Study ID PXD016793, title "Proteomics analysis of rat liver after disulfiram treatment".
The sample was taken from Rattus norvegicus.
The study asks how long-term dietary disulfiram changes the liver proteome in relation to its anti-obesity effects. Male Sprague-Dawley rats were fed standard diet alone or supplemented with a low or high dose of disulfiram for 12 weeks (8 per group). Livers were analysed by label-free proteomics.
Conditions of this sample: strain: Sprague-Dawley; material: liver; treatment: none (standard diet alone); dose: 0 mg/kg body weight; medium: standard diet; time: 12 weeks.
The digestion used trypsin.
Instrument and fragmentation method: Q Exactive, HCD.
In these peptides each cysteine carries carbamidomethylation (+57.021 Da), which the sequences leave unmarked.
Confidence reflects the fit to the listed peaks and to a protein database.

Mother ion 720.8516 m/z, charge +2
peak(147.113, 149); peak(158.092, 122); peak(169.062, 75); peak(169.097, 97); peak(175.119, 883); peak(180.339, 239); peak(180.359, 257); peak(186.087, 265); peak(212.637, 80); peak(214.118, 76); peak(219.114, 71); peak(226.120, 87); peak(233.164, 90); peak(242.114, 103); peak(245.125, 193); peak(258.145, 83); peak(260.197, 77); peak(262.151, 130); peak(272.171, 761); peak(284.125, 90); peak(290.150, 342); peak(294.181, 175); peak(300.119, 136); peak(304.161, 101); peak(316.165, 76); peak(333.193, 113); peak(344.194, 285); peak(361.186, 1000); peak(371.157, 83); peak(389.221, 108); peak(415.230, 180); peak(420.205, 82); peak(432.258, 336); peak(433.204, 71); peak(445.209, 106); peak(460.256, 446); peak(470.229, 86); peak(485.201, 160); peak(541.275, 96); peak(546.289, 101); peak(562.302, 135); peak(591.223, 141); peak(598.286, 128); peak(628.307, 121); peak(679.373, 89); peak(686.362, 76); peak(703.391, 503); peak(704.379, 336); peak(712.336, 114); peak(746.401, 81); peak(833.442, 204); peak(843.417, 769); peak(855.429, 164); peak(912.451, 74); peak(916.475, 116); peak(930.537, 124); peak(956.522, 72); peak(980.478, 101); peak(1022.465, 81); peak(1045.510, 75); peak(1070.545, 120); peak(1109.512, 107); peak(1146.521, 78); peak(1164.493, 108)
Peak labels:
ion	m/z
y1-NH3	158.092
y1	175.119
int. PDA	284.125
b3	300.119
b4	371.157
b5	485.201
y10-H2O^2	562.302
b6	598.286
precursor-NH3^2	712.336
y7	843.417
y8	956.522
y9	1070.545
Peptide: SPDANIPEDEVVR (0.90)
PTMs: none
Calculated monoisotopic mass: 1439.6892 Da
Error: -0.4 ppm
Share of listed intensity explained: 24%
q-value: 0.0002
Organism: Rattus norvegicus
Residues whose order the peaks leave open: S1-D3, P7-V12